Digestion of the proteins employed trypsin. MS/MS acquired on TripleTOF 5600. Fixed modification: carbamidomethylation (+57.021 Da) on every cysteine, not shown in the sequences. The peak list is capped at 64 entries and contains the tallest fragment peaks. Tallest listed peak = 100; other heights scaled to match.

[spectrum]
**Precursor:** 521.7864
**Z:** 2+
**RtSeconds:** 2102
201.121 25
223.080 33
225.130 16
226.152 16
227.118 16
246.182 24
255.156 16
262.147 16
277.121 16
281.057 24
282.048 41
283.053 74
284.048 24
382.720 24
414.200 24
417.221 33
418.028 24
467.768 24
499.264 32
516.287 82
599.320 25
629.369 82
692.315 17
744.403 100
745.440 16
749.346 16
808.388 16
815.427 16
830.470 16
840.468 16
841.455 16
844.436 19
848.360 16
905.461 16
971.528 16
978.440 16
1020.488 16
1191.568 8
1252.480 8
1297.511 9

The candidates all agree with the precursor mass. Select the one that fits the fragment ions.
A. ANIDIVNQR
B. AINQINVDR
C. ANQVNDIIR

Candidate A.

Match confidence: very high, 99%
Interpreted peaks:
414.200 b4+
417.221 y3+
499.264 y4-NH3+
516.287 y4+
629.369 y5+
744.403 y6+
840.468 y7-NH3+
971.528 y8+